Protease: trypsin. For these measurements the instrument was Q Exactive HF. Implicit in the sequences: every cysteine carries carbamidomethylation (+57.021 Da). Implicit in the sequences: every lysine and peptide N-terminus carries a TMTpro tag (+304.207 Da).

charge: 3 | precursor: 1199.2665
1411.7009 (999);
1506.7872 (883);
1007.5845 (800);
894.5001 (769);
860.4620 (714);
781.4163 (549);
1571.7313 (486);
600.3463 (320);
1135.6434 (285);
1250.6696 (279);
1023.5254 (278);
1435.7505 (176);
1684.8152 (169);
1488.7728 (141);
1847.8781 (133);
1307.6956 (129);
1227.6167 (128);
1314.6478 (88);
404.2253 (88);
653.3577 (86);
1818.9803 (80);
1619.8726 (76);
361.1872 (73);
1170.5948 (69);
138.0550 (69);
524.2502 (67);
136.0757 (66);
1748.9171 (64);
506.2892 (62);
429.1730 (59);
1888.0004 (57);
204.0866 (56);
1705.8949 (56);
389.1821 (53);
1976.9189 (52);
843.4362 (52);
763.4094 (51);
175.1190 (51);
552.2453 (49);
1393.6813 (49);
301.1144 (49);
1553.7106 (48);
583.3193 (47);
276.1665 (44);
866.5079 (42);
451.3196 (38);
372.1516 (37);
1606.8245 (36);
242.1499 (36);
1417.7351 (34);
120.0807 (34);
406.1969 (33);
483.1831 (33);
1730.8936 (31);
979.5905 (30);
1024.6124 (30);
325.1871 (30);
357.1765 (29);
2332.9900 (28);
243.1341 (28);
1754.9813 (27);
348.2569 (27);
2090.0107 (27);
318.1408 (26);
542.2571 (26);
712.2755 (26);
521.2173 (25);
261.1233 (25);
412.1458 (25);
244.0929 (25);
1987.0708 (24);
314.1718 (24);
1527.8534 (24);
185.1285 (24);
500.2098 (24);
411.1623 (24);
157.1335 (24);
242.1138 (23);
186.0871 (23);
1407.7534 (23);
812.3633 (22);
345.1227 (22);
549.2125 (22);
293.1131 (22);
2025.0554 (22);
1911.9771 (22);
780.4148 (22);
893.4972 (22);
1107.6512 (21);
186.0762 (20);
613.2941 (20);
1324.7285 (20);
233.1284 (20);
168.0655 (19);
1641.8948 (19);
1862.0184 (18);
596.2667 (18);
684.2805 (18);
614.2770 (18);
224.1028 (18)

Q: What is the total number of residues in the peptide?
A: Residue count: 29.

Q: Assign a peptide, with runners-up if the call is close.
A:
1) GGSFQLLQDGQALEYLCPSGFYPYPVQTR | 99%

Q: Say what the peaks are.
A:
ion	m/z
y1	175.1190
y2	276.1665
y3	404.2253
y5	600.3463
y6	763.4094
y7	860.4620
y8	1023.5254
y9	1170.5948
y10	1227.6167
y11	1314.6478
y12	1411.7009
y13	1571.7313
y14	1684.8152
y15	1847.8781
y16	1976.9189
y17	2090.0107
b3	506.2892
b4	653.3577
b5	781.4163
b6	894.5001
b7	1007.5845
b8	1135.6434
b9	1250.6696
b10	1307.6956
b11	1435.7505
b12	1506.7872
b13	1619.8726
b14	1748.9171
b15	1911.9771
b16	2025.0554
y5-NH3	583.3193
y7-NH3	843.4362
y12-H2O	1393.6813
y13-H2O	1553.7106
b11-H2O	1417.7351
b12-H2O	1488.7728
b14-H2O	1730.8936
a6	866.5079
a7	979.5905
a8	1107.6512
a11	1407.7534
AL-CO internal	157.1335
AL internal	185.1285
GQ internal	186.0871
PSG-H2O internal	224.1028
YP-CO internal	233.1284
PSG internal	242.1138
QL internal	242.1499
LE internal	243.1341
QD internal	244.0929
YP internal	261.1233
EY internal	293.1131
QDG internal	301.1144
ALE internal	314.1718
PVQ internal	325.1871
CPS internal	345.1227
LQD internal	357.1765
DGQA internal	372.1516
PSGF internal	389.1821
LEY internal	406.1969
QDGQ internal	429.1730
PSGFY internal	552.2453
F immonium	120.0807
Y immonium	136.0757

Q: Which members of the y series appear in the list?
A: y1, y2, y3, y5, y6, y7, y8, y9, y10, y11, y12, y13, y14, y15, y16 and y17.

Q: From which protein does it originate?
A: Complement factor B (Cfb, A6KTM2), residues 45 to 73.

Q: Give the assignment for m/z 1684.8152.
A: m/z 1684.8152 corresponds to y14, i.e. the last 14 residues (LCPSGFYPYPVQTR), charge 1+.